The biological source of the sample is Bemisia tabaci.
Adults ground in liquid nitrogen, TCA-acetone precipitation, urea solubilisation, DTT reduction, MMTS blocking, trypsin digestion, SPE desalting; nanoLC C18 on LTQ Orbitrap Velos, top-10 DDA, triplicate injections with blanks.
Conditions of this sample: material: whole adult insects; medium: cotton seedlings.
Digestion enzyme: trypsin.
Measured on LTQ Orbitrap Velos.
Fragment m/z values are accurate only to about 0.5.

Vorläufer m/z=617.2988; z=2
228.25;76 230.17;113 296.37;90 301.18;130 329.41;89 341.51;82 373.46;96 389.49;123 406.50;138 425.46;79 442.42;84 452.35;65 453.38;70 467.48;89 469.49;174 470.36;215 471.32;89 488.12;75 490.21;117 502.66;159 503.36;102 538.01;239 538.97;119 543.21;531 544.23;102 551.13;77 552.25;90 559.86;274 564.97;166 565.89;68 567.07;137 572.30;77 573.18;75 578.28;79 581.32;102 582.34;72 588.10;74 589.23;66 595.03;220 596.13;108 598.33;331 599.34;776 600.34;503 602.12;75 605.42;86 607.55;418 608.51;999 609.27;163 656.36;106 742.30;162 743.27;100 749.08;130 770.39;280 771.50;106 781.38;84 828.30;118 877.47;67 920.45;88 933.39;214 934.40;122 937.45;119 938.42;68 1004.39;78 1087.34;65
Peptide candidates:
1. DNAYNLHSATK	99%
Bond coverage: 8 of 10
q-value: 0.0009
Protein's organism: Bemisia tabaci
Observed mass: 1232.583 Da
Identified fragments: prec-H2O++ (608.51) | y5 (543.21) | y7 (770.39) | y10++ (559.86) | y8 (933.39) | y9++ (502.66) | b3 (301.18) | y8 M+1 (934.40) | b7 (828.30) | b2 or y2-H2O (230.17) | y6 (656.36) | y7 M+1 (771.50) | y5 M+1 (544.23) | y8++ (467.48) | b5 (578.28) | y9 (1004.39) | b10 (1087.34)